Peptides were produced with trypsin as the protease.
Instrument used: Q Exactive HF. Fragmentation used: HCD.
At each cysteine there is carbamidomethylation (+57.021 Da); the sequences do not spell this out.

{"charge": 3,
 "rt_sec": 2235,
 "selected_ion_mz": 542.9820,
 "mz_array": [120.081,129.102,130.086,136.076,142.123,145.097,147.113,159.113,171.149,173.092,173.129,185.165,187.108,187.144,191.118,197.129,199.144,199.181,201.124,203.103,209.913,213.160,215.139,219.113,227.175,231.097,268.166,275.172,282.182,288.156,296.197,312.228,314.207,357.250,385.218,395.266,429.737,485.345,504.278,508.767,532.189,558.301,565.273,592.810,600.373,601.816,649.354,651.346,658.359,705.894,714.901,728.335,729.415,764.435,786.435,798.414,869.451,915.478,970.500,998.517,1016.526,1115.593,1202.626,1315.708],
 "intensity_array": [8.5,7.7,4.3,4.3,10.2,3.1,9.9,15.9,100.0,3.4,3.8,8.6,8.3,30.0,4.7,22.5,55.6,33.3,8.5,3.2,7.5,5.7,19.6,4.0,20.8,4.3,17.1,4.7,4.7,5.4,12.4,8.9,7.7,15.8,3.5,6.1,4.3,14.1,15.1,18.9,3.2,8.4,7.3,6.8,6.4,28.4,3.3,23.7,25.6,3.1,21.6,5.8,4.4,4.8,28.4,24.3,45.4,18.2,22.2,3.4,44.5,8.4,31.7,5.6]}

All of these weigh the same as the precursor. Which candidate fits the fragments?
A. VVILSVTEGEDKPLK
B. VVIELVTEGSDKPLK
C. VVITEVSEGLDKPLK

A.

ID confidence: confident
What each peak is: 171.149 -> a2, 199.144 -> b2, 1016.526 -> y9, 199.181 -> internal IL-CO, 1202.626 -> y11, 601.816 -> y11²⁺, 786.435 -> y7, 658.359 -> y12²⁺, 714.901 -> y13²⁺, 227.175 -> internal IL, 508.767 -> y9²⁺, 915.478 -> y8, 159.113 -> internal SV-CO, 357.250 -> y3, 485.345 -> y4, 296.197 -> internal ILS-H2O, 147.113 -> y1, 312.228 -> b3, 185.165 -> internal VI-CO, 201.124 -> internal LS, 558.301 -> y10²⁺, 1115.593 -> y10, 187.108 -> internal SV, 129.102 -> y1-H2O, 314.207 -> internal ILS, 592.810 -> y11-H2O²⁺, 600.373 -> y5, 213.160 -> internal VI, 1315.708 -> y12, 288.156 -> internal SVT, 764.435 -> y14²⁺, 729.415 -> y6, 231.097 -> internal TE, 130.086 -> y1-NH3, 173.129 -> internal LS-CO, 998.517 -> y9-H2O, 649.354 -> y12-H2O²⁺, 203.103 -> internal TE-CO, 705.894 -> y13-H2O²⁺
Probable second peptide in the scan: ITAFFTQQK [z=2] - 215.139 -> b2, 275.172 -> y2, 504.278 -> y4, 651.346 -> y5, 798.414 -> y6, 869.451 -> y7, 970.500 -> y8